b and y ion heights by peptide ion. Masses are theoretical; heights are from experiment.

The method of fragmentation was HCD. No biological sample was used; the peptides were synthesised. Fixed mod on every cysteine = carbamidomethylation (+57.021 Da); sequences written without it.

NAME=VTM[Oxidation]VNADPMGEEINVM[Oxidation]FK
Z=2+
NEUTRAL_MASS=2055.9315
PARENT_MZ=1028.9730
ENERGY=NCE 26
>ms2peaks
m/z 294.181 intensité 6 (y2) | m/z 348.159 intensité 33 (b3) | m/z 441.217 intensité 27 (y3) | m/z 447.227 intensité 26 (b4) | m/z 561.270 intensité 17 (b5) | m/z 632.307 intensité 26 (b6) |
m/z 654.328 intensité 21 (y5) | m/z 655.810 intensité 5 (y11^2) | m/z 747.334 intensité 50 (b7) | m/z 767.412 intensité 6 (y6) | m/z 896.455 intensité 12 (y7) | m/z 928.915 intensité 5 (y16^2) |
m/z 975.427 intensité 6 (b9) | m/z 979.439 intensité 4 (y17^2) | m/z 1082.519 intensité 20 (y9) | m/z 1310.612 intensité 100 (y11) | m/z 1425.639 intensité 18 (y12) | m/z 1496.676 intensité 11 (y13) |
m/z 1610.719 intensité 11 (y14)

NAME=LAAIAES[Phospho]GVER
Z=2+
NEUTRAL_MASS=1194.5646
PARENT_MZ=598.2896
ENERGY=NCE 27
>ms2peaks
m/z 175.119 intensité 10 (y1) | m/z 185.128 intensité 68 (b2) | m/z 256.166 intensité 93 (b3) | m/z 304.162 intensité 7 (y2) | m/z 369.250 intensité 17 (b4) | m/z 403.230 intensité 2 (y3) |
m/z 414.168 intensité 8 (y7^2) | m/z 440.287 intensité 5 (b5) | m/z 460.251 intensité 13 (y4) | m/z 470.710 intensité 11 (y8^2) | m/z 506.229 intensité 16 (y9^2) | m/z 541.748 intensité 3 (y10^2) |
m/z 627.250 intensité 11 (y5) | m/z 756.292 intensité 16 (y6) | m/z 827.329 intensité 100 (y7) | m/z 940.414 intensité 30 (y8) | m/z 1011.451 intensité 34 (y9) | m/z 1082.488 intensité 13 (y10)

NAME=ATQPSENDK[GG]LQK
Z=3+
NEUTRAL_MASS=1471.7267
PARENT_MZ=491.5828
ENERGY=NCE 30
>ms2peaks
m/z 147.113 intensité 21 (y1) | m/z 173.092 intensité 18 (b2) | m/z 275.171 intensité 12 (y2) | m/z 301.151 intensité 3 (b3) | m/z 388.255 intensité 10 (y3) | m/z 538.273 intensité 6 (y8^2) |
m/z 586.799 intensité 100 (y9^2) | m/z 630.393 intensité 12 (y4) | m/z 745.420 intensité 7 (y5) | m/z 859.463 intensité 12 (y6) | m/z 988.506 intensité 9 (y7) | m/z 1075.538 intensité 16 (y8) |
m/z 1172.591 intensité 6 (y9)